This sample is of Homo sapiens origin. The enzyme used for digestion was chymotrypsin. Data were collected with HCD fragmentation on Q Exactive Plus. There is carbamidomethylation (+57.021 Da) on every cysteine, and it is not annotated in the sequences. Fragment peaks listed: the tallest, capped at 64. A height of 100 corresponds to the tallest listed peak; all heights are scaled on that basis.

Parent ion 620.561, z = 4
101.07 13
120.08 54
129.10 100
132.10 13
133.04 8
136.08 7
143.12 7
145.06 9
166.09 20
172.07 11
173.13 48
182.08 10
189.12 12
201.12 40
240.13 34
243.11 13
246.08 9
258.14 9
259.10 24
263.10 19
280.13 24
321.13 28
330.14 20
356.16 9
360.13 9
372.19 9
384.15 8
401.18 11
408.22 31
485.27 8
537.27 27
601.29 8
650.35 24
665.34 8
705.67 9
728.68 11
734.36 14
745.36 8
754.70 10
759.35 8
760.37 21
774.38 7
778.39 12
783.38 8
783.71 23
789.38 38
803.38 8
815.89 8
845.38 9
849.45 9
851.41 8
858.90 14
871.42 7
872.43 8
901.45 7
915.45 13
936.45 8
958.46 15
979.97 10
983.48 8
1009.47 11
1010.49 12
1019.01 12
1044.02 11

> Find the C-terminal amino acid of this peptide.
F, that is, phenylalanine.

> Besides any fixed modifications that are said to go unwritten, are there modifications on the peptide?
No, none to report.

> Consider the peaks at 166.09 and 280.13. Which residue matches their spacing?
The two peaks differ by 114.04; this matches asparagine (N), residue mass 114.04.

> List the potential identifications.
#1 ISGNAASDKNIKDGVCAQIEKNF	0.99

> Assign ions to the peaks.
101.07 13 imm Q
120.08 54 imm F
129.10 100 unassigned
132.10 13 unassigned
133.04 8 imm C(cam)
136.08 7 unassigned
143.12 7 unassigned
145.06 9 int SG
166.09 20 y1
172.07 11 int GN
173.13 48 a2
182.08 10 unassigned
189.12 12 unassigned
201.12 40 b2
240.13 34 b3-18
243.11 13 int GNA
246.08 9 unassigned
258.14 9 b3
259.10 24 int SGN
263.10 19 y2-17
280.13 24 y2
321.13 28 unassigned
330.14 20 int SGNA
356.16 9 unassigned
360.13 9 int CAQ
372.19 9 b4
384.15 8 unassigned
401.18 11 unassigned
408.22 31 y3
485.27 8 int IEKN
537.27 27 y4
601.29 8 b7
650.35 24 y5
665.34 8 unassigned
705.67 9 unassigned
728.68 11 unassigned
734.36 14 unassigned
745.36 8 unassigned
754.70 10 unassigned
759.35 8 unassigned
760.37 21 y21^3
774.38 7 unassigned
778.39 12 unassigned
783.38 8 unassigned
783.71 23 unassigned
789.38 38 y22^3
803.38 8 unassigned
815.89 8 b16^2
845.38 9 unassigned
849.45 9 y7
851.41 8 b17^2
858.90 14 unassigned
871.42 7 unassigned
872.43 8 unassigned
901.45 7 unassigned
915.45 13 b18^2
936.45 8 unassigned
958.46 15 b10
979.97 10 unassigned
983.48 8 y17^2
1009.47 11 y8
1010.49 12 y18-17^2
1019.01 12 y18^2
1044.02 11 unassigned

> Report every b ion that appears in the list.
b2, b3, b4, b7, b10, b16, b17 and b18.

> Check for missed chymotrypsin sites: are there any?
Zero missed sites.

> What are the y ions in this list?
y1, y2, y3, y4, y5, y7, y8, y17, y18, y21 and y22.

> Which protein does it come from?
CaM kinase-like vesicle-associated protein (CAMKV, Q8NCB2), residues 286 to 308.